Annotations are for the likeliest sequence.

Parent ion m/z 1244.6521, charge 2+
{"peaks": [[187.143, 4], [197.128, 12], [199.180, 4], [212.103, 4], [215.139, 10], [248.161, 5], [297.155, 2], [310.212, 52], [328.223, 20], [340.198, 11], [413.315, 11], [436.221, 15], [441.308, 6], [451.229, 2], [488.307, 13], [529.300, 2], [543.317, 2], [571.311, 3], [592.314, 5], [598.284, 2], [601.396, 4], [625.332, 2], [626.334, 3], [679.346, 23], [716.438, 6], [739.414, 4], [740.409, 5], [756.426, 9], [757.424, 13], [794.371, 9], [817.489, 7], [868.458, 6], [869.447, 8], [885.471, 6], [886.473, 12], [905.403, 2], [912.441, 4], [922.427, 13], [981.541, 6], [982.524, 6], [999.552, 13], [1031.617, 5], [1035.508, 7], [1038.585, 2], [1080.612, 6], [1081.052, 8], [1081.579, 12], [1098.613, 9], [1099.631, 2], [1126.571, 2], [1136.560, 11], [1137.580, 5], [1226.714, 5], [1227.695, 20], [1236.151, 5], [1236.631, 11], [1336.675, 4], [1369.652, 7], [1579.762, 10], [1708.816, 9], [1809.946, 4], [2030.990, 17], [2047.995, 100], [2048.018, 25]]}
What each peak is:
- y2 +TK, 248.161
- y4 +GM, 436.221
- y6 +GV, 592.314
- y7 +S, 679.346
- y8 +D, 794.371
- y9 +Q, 922.427
- y10 +I, 1035.508
- y11 +T, 1136.560
- y12++ +L, 625.332
- y13 +S, 1336.675
- y15 +EN, 1579.762
- y16 +E, 1708.816
- y19 +PNK, 2047.995
- y20++ +I, 1081.052
- y21++ +L, 1137.580
- b2 +IT, 215.139
- b3 +L, 328.223
- b4 +I, 441.308
- b9, 1038.585
- b16, 1809.946
- y9-NH3, 905.403
- y19-NH3, 2030.990
- b2-H2O, 197.128
- b3-H2O, 310.212
- a2, 187.143
- a4, 413.315
- precursor-NH3++, 1236.151
- int(PN), 212.103
- int(PNK), 340.198
- int(PNKEE), 598.284
Assignment: ITLIPNKEENSLTIQDSGVGMTK, 0.99
PTMs: none
Molecular formula: C106H182N28O38S
Monoisotopic mass: 2487.2891 Da
Error: +0.2 ppm
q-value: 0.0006
Measured neutral mass: 2487.290 Da
Order not fixed by the main ion series: I1-T2, P5-K7, G18-V19, G20-M21, T22-K23

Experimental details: The biological material was derived from Nematostella vectensis. The peptides come from proteins digested with trypsin. The peptides were measured on Q Exactive. Where isotope peaks gave a fragment's charge, it was converted to its singly charged m/z.